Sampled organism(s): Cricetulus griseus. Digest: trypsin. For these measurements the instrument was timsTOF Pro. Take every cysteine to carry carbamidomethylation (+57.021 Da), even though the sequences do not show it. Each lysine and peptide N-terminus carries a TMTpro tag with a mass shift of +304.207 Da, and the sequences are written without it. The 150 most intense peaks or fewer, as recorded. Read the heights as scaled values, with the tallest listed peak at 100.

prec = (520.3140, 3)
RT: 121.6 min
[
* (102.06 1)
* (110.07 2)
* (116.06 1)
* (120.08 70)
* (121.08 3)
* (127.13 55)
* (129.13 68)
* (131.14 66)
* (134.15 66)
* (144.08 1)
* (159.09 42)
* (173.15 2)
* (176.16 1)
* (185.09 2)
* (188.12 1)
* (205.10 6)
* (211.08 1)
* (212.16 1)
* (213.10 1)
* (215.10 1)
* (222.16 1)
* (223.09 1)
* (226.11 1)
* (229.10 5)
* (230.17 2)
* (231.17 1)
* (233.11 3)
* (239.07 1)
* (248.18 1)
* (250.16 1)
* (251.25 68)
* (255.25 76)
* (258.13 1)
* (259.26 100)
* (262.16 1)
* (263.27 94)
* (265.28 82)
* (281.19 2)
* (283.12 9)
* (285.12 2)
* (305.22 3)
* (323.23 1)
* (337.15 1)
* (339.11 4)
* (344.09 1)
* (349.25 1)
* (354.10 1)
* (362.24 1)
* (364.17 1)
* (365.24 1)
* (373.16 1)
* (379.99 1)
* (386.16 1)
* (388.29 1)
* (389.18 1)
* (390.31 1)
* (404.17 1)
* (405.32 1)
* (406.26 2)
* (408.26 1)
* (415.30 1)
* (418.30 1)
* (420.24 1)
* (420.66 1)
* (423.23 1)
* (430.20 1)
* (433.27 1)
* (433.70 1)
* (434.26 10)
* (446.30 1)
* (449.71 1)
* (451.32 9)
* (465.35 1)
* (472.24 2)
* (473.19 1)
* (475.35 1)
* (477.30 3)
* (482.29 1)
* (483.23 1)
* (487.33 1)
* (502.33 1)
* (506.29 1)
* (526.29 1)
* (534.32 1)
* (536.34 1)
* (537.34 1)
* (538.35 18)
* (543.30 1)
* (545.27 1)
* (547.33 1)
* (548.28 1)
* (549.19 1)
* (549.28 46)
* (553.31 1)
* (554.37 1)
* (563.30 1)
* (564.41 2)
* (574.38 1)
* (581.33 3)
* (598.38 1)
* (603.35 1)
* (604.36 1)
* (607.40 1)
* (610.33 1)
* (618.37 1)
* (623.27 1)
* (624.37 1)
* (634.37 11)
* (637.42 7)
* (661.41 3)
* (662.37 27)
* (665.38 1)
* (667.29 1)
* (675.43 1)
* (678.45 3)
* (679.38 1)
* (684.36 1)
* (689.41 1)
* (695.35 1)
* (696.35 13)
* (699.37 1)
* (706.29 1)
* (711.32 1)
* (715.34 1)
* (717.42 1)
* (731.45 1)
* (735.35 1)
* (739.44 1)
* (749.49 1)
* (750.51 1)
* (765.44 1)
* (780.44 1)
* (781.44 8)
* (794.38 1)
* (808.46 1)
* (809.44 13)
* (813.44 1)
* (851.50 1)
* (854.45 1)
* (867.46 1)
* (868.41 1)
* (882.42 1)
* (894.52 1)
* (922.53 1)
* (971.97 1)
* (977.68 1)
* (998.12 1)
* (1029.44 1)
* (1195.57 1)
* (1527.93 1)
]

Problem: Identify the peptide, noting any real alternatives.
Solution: EDLFIVSK [near certain]

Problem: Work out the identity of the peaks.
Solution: 120.08 imm F; 121.08 imm F M+1; 127.13 tag reporter; 129.13 tag reporter; 131.14 tag reporter; 134.15 tag reporter; 305.22 tag ion; 406.26 a1; 434.26 b1; 451.32 y1; 538.35 y2; 549.28 b2; 634.37 a3; 637.42 y3; 662.37 b3; 750.51 y4; 781.44 a4; 809.44 b4; 922.53 b5